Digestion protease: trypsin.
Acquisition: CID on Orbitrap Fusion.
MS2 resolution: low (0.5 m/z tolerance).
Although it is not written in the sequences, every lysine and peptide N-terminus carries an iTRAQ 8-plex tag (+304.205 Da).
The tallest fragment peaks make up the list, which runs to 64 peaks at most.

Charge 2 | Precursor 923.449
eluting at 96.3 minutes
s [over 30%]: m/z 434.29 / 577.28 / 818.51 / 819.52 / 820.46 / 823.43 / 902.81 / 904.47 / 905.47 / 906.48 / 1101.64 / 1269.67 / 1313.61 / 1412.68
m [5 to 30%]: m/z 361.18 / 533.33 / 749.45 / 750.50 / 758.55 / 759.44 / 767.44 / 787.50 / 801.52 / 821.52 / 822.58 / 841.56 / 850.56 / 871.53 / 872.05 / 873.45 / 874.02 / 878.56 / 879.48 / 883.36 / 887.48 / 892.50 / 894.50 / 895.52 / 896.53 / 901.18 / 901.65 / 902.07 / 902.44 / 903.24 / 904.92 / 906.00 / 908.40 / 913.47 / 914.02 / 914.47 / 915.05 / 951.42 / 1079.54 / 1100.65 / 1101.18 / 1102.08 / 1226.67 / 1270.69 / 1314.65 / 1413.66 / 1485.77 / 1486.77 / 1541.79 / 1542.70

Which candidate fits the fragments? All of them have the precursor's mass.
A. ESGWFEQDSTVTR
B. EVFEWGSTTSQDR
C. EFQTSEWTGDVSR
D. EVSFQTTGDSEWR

(D)
Matched fragment ions of the b and y series: 2 for A, 4 for B, 7 for C and 15 for D.

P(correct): 0.99
Peak assignments: 361.18 y2+; 577.28 y4+; 951.42 y8+; 1079.54 y9+; 1226.67 y10+; 1313.61 y11+; 1412.68 y12+; 434.29 b1+; 533.33 b2+; 767.44 b4+; 895.52 b5+; 1269.67 b9+; 1485.77 b11+; 878.56 b5-NH3+; 749.45 b4-H2O+ or y6+; 914.47 parent-H2O++; 1270.69 b9+ isotope; 1314.65 y11+ isotope; 1413.66 y12+ isotope; 1486.77 b11+ isotope